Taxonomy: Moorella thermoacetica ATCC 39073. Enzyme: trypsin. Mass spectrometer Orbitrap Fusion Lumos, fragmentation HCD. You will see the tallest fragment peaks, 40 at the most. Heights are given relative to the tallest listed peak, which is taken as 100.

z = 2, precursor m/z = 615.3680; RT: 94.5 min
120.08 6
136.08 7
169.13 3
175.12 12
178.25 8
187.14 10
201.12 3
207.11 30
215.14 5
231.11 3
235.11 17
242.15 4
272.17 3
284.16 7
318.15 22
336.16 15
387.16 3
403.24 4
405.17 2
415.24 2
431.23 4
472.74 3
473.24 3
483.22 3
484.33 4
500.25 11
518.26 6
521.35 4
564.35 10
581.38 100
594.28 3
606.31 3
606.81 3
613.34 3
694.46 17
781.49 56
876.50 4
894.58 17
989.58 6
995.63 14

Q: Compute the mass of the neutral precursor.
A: Subtract 1.00728 from the m/z and multiply the result by 2: 1228.721 Da.

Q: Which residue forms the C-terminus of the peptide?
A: Residue: arginine (R).

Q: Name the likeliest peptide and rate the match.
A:
  SFTLSIPPLVR: 0.99

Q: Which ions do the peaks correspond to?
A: {"120.08": "imm(F)", "175.12": "y1", "187.14": "int TL-CO", "201.12": "int LS", "207.11": "a2", "215.14": "int TL", "235.11": "b2", "318.15": "b3-H2O", "336.16": "b3", "431.23": "b4-H2O", "484.33": "y4", "518.26": "b5-H2O", "564.35": "y5-NH3", "581.38": "y5", "694.46": "y6", "781.49": "y7", "894.58": "y8", "995.63": "y9"}

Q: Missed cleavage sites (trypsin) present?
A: No.

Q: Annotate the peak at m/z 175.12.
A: Ion: y1. m/z: 175.12. Corresponds to the last residue (R), charge 1+.

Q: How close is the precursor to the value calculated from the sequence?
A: Referenced to the computed m/z of 615.3663, the error is +2.8 ppm.

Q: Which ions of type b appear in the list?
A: b2 and b3.